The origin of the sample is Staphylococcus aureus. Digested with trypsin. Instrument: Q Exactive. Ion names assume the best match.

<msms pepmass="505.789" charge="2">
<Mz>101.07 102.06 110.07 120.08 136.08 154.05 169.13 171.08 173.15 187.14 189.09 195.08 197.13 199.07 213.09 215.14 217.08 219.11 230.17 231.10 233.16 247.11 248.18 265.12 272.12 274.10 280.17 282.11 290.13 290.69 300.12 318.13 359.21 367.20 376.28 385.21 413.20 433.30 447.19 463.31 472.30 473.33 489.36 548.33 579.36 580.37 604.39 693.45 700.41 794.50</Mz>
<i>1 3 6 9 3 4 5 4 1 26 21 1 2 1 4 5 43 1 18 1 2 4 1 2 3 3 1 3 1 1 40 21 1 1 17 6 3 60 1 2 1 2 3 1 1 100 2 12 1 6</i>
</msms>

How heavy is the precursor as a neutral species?
A neutral mass of 1009.563 Da follows from (m/z − 1.00728) × 2.

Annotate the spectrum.
102.06 immonium E; 120.08 immonium F; 187.14 internal-TI-28; 189.09 a2; 197.13 internal-TI-18; 199.07 b2-18; 213.09 internal-ET-18; 215.14 internal-TI; 217.08 b2; 230.17 tag ion; 231.10 internal-ET; 290.13 a3; 300.12 b3-18; 318.13 b3; 376.28 y1; 413.20 b4-18; 433.30 y2; 580.37 y3; 693.45 y4; 794.50 y5

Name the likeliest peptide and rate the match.
SETIFGK(+229.16)
Confidence: 99%

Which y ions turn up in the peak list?
y1, y2, y3, y4 and y5.